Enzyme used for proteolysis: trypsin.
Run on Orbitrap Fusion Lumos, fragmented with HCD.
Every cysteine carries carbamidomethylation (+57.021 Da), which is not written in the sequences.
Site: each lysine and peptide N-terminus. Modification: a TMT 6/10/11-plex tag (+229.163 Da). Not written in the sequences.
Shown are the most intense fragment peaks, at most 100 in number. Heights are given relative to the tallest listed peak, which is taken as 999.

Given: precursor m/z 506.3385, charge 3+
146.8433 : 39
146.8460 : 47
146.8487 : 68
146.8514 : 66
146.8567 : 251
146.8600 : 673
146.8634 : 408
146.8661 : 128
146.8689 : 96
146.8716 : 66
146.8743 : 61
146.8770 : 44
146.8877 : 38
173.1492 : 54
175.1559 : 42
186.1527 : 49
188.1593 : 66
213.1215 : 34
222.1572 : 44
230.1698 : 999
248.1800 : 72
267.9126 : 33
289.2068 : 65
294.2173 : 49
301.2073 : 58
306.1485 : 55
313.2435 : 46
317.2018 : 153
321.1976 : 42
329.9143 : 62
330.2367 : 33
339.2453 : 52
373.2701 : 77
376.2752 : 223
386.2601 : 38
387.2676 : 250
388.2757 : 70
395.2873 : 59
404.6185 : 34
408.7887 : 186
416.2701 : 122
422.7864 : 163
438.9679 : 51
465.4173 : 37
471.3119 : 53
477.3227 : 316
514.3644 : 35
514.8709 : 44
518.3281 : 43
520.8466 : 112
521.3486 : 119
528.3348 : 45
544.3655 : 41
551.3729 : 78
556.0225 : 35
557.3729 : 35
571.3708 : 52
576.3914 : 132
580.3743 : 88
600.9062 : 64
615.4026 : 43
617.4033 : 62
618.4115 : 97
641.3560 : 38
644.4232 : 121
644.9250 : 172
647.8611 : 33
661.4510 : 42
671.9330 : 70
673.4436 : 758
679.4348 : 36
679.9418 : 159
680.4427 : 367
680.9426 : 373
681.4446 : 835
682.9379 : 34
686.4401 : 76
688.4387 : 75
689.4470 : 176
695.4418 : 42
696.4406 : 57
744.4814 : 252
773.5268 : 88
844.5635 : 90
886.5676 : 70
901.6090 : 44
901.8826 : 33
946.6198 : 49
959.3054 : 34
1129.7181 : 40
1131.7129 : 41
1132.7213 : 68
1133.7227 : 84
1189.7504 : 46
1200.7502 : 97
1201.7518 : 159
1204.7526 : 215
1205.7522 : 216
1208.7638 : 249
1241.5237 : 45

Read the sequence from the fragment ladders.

Precursor m/z 506.3385 at 3+ works out to 1515.994 Da neutral mass.

Take water plus a proton (19.018) as the start and read the y series from the C-terminus:
y1 376.2752: +357.2574 = K(+229.16)
y2 477.3227: +101.0475 = T
y3 576.3914: +99.0687 = V
y4 673.4436: +97.0522 = P
y5 744.4814: +71.0378 = A
MH+ minus the last y ion: 772.52 = maybe K(+229.16) + W, after taking off the terminal +229.16; order not shown

Here is the b series, read from the N-terminus and starting from a proton (1.007):
b1 317.2018: +316.1945 = S with the terminal +229.16
b2 416.2701: +99.0683 = V
b3 773.5268: +357.2567 = K(+229.16)
b4 844.5635: +71.0367 = A

Peptide match SVKAPVTK; calc. mass 1515.996 Da.

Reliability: very high, 99%
Peak assignments: [(230.1698, "whole tag"), (289.2068, "a(1)"), (317.2018, "b(1)"), (376.2752, "y(1)"), (387.2676, "b(3)++"), (388.2757, "a(2)"), (416.2701, "b(2)"), (422.7864, "b(4)++"), (471.3119, "b(5)++"), (477.3227, "y(2)"), (520.8466, "b(6)++"), (521.3486, "b(6)++ isotope"), (551.3729, "y(6)++"), (571.3708, "b(7)++"), (576.3914, "y(3)"), (600.9062, "y(7)++"), (673.4436, "y(4)"), (744.4814, "y(5)"), (773.5268, "b(3)"), (844.5635, "b(4)")]